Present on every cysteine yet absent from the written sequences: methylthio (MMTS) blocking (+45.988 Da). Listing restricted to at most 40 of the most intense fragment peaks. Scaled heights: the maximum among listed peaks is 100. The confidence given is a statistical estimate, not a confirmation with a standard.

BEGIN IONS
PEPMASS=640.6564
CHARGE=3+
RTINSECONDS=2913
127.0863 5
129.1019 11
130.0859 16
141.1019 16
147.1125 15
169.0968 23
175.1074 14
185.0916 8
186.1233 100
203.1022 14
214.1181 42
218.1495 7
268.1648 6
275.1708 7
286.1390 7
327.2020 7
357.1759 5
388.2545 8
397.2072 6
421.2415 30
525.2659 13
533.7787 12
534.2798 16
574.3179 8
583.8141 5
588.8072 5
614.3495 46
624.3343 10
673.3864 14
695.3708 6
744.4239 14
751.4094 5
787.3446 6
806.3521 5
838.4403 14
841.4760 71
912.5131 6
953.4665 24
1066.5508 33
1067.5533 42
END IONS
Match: TTTTTTSENAAPAVEQVAK - fairly confident, 90%
Modified residues: none | Formula: C79H134N22O33 | Precursor error: -0.5 ppm | Cleavages seen: 8 of 18 | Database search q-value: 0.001 | Source protein: Uncharacterized protein (AXG93_2167s1190, A0A176W438) | Position in protein: 151-169 | Protein's organism: Marchantia polymorpha | Stretches of unproven order: T3-A10, E15-V17
Ions assigned: y1 +K (147.1125); y2 +A (218.1495); y5 +EQV (574.3179); y6 +V (673.3864); y7 +A (744.4239); y8 +P (841.4760); y8++ (421.2415); y9 +A (912.5131); b2 +TT (203.1022); y1-H2O (129.1019); y1-NH3 (130.0859); b2-H2O (185.0916); b3-H2O (286.1390); a2 (175.1074); internal-PAV (268.1648); internal-VEQ (357.1759); internal-PAVE (397.2072); internal-PAVEQ (525.2659); internal-PAVEQV (624.3343)
Likely interfering peptide: NVLDSHPELGAK, 2+, precursor 640.33. Ions: b2 (214.1181); y3 (275.1708); b3 (327.2020); y4 (388.2545); y6 (614.3495); y7 (751.4094); y8 (838.4403); y9 (953.4665); y10 (1066.5508)

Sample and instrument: Source organism: Marchantia polymorpha. The digesting enzyme was trypsin. The spectra come from Orbitrap Exploris 480, and fragmentation was by HCD.